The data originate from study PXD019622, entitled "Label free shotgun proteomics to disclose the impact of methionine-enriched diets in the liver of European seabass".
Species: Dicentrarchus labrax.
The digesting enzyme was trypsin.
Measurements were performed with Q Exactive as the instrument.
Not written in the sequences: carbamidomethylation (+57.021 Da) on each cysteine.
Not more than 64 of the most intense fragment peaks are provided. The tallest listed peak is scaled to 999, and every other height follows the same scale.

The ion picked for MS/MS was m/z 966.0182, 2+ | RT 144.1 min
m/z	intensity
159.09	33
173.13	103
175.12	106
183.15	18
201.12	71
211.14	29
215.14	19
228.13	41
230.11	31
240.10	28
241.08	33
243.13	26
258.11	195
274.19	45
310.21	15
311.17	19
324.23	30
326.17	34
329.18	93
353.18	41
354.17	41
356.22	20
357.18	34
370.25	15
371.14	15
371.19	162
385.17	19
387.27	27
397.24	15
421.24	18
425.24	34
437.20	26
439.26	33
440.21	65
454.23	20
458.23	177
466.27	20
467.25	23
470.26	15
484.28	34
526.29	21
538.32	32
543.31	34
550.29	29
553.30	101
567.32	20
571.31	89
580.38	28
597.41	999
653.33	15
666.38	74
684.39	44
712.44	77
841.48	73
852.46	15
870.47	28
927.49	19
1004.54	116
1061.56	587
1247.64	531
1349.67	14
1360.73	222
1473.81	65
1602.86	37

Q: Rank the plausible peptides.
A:
1) TVQELLWGYEDPLLVR: 99%

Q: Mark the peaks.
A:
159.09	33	imm. W
173.13	103	a2
175.12	106	y1
183.15	18	internal PL-CO
201.12	71	b2
211.14	29	internal PL
215.14	19	internal EL-CO
228.13	41	internal VQ
230.11	31	internal QE-CO
240.10	28	internal QE-H2O
241.08	33	unassigned
243.13	26	internal EL
258.11	195	internal QE
274.19	45	y2
310.21	15	unassigned
311.17	19	b3-H2O
324.23	30	internal PLL
326.17	34	internal DPL
329.18	93	b3
353.18	41	internal QEL-H2O
354.17	41	unassigned
356.22	20	internal ELL
357.18	34	internal VQE
370.25	15	y3-NH3
371.14	15	unassigned
371.19	162	internal QEL
385.17	19	unassigned
387.27	27	y3
397.24	15	unassigned
421.24	18	unassigned
425.24	34	unassigned
437.20	26	unassigned
439.26	33	internal DPLL
440.21	65	b4-H2O
454.23	20	unassigned
458.23	177	b4
466.27	20	unassigned
467.25	23	unassigned
470.26	15	internal VQEL
484.28	34	internal QELL
526.29	21	unassigned
538.32	32	unassigned
543.31	34	a5
550.29	29	unassigned
553.30	101	b5-H2O
567.32	20	unassigned
571.31	89	b5
580.38	28	y5-NH3
597.41	999	y5
653.33	15	unassigned
666.38	74	b6-H2O
684.39	44	b6
712.44	77	y6
841.48	73	y7
852.46	15	b7-H2O
870.47	28	b7
927.49	19	b8
1004.54	116	y8
1061.56	587	y9
1247.64	531	y10
1349.67	14	unassigned
1360.73	222	y11
1473.81	65	y12
1602.86	37	y13

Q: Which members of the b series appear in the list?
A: b2, b3, b4, b5, b6, b7 and b8.

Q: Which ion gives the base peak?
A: Ion: y5. m/z: 597.41. Corresponds to the last 5 residues (PLLVR), charge 1+.